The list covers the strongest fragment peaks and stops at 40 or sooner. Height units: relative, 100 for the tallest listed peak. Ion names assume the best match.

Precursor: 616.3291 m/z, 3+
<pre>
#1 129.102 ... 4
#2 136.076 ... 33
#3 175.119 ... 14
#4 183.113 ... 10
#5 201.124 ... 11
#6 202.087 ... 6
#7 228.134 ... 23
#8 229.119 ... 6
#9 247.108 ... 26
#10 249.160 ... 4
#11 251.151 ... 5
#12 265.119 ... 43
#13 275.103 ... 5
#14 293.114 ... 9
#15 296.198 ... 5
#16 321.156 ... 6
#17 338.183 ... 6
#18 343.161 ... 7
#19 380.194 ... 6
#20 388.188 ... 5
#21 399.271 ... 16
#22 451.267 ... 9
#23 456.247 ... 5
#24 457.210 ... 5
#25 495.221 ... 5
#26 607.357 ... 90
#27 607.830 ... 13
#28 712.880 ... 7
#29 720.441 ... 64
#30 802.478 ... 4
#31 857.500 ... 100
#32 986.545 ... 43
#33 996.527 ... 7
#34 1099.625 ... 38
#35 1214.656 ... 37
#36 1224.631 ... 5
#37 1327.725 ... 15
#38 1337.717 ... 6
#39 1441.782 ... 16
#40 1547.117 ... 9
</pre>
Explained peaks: 136.076: Y immonium, 175.119: y1, 201.124: internal ID-CO, 228.134: internal LN, 229.119: internal ID, 251.151: internal HL, 265.119: a2, 275.103: b2-H2O, 293.114: b2, 321.156: y2-NH3, 338.183: y2, 343.161: internal NID, 380.194: internal LEH, 388.188: b3-H2O, 451.267: y3, 456.247: internal LNID, 495.221: internal DLEH, 607.357: y5, 607.830: y10^2, 712.880: y12-NH3^2, 720.441: y6, 857.500: y7, 986.545: y8, 1099.625: y9, 1214.656: y10, 1441.782: y12
Peptide: EYLNIDLEHLGVIYR 99%
Modified residues: none
Elemental formula: C85H131N21O25
Mass error: +1.6 ppm
Matched intensity: 83%
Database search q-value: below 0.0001
Protein match: MinD/ParA family protein (FUT82_06140, A0A0B7GVC9)
Neutral mass: 1845.965 Da
Stretches of unproven order: E1-Y2, N4-I5, G11-V12

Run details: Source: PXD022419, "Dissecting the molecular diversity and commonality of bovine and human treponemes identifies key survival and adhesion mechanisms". The digest was prepared with trypsin. Acquisition was done on Q Exactive.